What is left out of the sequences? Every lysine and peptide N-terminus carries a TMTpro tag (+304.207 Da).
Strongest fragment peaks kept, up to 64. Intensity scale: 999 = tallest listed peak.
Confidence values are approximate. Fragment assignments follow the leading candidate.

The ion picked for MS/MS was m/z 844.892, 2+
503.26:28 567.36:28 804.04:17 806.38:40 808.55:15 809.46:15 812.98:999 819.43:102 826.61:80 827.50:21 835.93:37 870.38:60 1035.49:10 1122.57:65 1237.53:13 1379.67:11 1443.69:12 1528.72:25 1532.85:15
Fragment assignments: 819.43 [y7], 1035.49 [y9], 1122.57 [y10], 1237.53 [y11], 567.36 [b2], 870.38 [b5], 1443.69 [b10], 835.93 [precursor-H2O^2]
Likeliest peptide: M[Oxidation]DSSEPPYSEAR
Match probability: 0.90
Competing matches: none found
Theoretical neutral mass: 1687.7684 Da
Share of listed intensity explained: 21%
Cleavages seen: 5 of 11
Protein: Elongation factor 1-alpha 1 (eEF1alpha1, P08736)
Species: Drosophila melanogaster

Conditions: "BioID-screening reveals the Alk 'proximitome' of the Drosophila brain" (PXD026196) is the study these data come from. Taxonomy: Drosophila melanogaster. Sample conditions: material: larval brain; extract: streptavidin pull-down of biotinylated proteins. Digestion protease: trypsin. Which instrument and fragmentation? Orbitrap Fusion Lumos and CID. Fragment tolerance: 0.5 m/z.